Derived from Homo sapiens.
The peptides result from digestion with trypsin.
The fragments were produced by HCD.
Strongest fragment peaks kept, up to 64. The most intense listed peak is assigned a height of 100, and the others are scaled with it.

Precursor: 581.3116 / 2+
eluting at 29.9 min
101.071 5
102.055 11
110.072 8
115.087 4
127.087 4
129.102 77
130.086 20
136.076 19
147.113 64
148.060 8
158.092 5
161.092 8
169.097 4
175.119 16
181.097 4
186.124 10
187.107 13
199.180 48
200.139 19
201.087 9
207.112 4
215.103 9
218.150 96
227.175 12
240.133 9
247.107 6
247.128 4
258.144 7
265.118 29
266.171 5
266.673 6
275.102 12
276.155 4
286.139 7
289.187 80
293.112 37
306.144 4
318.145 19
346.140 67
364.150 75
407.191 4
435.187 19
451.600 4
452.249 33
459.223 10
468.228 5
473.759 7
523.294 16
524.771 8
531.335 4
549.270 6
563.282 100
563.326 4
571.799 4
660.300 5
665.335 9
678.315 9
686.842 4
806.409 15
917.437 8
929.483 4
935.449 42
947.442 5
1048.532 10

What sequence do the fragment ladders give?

Since the precursor at m/z 581.3116 has charge 2+, its neutral mass is 1160.609 Da.

Start at 19.018 (water plus a proton) and follow the y series from the C-terminus:
y1 147.113: +128.095 = K
y2 276.155: +129.042 = E
y4 549.270: +273.115 = a gap that may be C(+57.02) + L/I, or S + W (this step gives no order)
y5 678.315: +129.045 = E
y6 806.409: +128.094 = K
y7 935.449: +129.040 = E
y8 1048.532: +113.083 = L/I
From the final y ion to the whole peptide (MH+): 113.08 = L/I

The steps fix LLEKE<gap 273.115>EK, where a mass stands for residues that they leave open. Leu and Ile weigh the same, so both are written L.

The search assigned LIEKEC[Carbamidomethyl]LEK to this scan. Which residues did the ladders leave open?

The gap of 273.115 is C[Carbamidomethyl]L, calculated 273.115.
The peptide's calculated mass is 1160.611 Da.

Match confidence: 0.99
Matched peaks:
102.055 immonium E
129.102 y(1)-H2O
130.086 y(1)-NH3
147.113 y(1)
199.180 a(2)
227.175 b(2)
258.144 y(2)-H2O
276.155 y(2)
459.223 y(7)-H2O 2+
468.228 y(7) 2+
524.771 y(8) 2+
549.270 y(4)
660.300 y(5)-H2O
678.315 y(5)
806.409 y(6)
917.437 y(7)-H2O
935.449 y(7)
1048.532 y(8)